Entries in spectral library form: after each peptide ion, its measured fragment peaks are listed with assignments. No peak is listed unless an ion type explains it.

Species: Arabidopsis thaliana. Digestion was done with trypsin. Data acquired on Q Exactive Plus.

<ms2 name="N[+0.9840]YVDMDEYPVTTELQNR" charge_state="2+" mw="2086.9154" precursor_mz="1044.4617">
<mzs>1057.560 1220.631 251.102 279.097 1464.699 861.442 1710.778 493.195 868.304 1446.666 760.394 1349.692 530.313 1040.538</mzs>
<intensities>9999 2553 2300 2274 1880 1723 1628 1498 1140 929 916 877 792 711</intensities>
<ion>"y9" "y10" "a2" "b2" "y12" "y7" "y14" "b4" "b7" "y12-H2O" "y6" "y11" "y4" "y9-NH3"</ion>
</ms2>
Match confidence: 95%

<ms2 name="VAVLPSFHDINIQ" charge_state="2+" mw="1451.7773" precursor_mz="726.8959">
<mzs>270.181 171.113 147.077 120.081 1070.526 143.118 110.072 697.327 584.249 130.050 185.165 1193.623 201.123 260.160 284.196 1053.510 213.159 101.071 1079.579 228.134 469.221 200.140 1183.606 1306.694 243.134 973.455 229.115</mzs>
<intensities>9999 7231 5307 4555 4484 3986 2712 2517 2456 2232 2068 1437 1395 1053 1017 918 897 883 792 774 754 704 655 581 564 500 500</intensities>
<ion>"b3" "b2" "y1" "Imm-F" "y9" "a2" "Imm-H" "internal PSFHDI" "internal PSFHD" "y1-NH3" "internal VL-CO" "b11" "internal DI-CO" "y2" "internal AVL" "y9-NH3" "internal VL" "Imm-Q" "b10" "internal IN" "internal PSFH" "internal IN-CO" "y10" "b12" "y2-NH3" "y8" "internal DI"</ion>
</ms2>
Match confidence: 99%

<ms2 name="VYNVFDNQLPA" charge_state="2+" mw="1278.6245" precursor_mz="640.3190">
<mzs>187.107 120.081 377.182 136.075 235.143 476.256 263.138 243.108 101.071 980.450 505.202 186.123 211.144 738.336 448.253 278.114 623.318 360.152 963.425 852.380 300.190 214.117 242.149</mzs>
<intensities>9999 1737 1214 1102 806 592 573 446 432 368 347 341 296 272 269 253 213 206 200 197 188 179 172</intensities>
<ion>"y2" "Imm-F" "b3" "Imm-Y" "a2" "b4" "b2" "internal NQ" "Imm-Q" "b8" "internal FDNQ" "internal NV-CO" "internal LP" "b6" "a4" "internal YN" "b5" "b3-NH3" "b8-NH3" "b7" "y3" "internal NV" "internal QL"</ion>
</ms2>
Match confidence: 99%